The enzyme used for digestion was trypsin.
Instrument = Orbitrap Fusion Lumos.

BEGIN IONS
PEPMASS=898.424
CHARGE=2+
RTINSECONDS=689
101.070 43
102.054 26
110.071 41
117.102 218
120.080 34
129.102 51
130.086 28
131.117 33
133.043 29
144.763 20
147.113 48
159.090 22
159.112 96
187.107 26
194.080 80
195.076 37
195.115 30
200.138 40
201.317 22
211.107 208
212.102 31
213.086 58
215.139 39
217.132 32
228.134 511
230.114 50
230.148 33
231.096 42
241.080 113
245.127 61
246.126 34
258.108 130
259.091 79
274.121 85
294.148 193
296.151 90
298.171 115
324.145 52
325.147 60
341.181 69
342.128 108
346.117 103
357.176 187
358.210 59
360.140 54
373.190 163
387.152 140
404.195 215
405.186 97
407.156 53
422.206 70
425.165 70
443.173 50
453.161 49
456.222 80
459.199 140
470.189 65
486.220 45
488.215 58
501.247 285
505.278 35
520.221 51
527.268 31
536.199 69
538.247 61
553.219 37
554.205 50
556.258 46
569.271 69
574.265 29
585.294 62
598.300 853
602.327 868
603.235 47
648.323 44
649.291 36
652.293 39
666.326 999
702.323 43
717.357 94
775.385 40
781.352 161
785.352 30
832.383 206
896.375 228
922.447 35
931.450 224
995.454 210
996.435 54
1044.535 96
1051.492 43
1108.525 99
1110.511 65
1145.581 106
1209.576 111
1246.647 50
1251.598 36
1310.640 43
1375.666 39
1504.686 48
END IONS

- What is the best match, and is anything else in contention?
  VQEETTLVDDPFQM[Oxidation]K [very strong, 99%]

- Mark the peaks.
  147.113 [y1]; 294.148 [y2]; 422.206 [y3]; 569.271 [y4]; 666.326 [y5]; 781.352 [y6]; 896.375 [y7]; 995.454 [y8]; 1108.525 [y9]; 1209.576 [y10]; 1310.640 [y11]; 228.134 [b2]; 357.176 [b3]; 486.220 [b4]; 129.102 [y1-H2O]; 130.086 [y1-NH3]; 230.148 [y2-CH4SO]; 358.210 [y3-CH4SO]; 404.195 [y3-H2O]; 505.278 [y4-CH4SO]; 602.327 [y5-CH4SO]; 717.357 [y6-CH4SO]; 832.383 [y7-CH4SO]; 931.450 [y8-CH4SO]; 1044.535 [y9-CH4SO]; 1145.581 [y10-CH4SO]; 1375.666 [y12-CH4SO]; 211.107 [b2-NH3]; 200.138 [a2]; 342.128 [int. EET-H2O]; 360.140 [int. EET]; 387.152 [int. QEE]; 488.215 [int. DPFQ]; 520.221 [int. PFQM[Oxidation]]; 101.070 [imm. Q]; 102.054 [imm. E]; 120.080 [imm. F]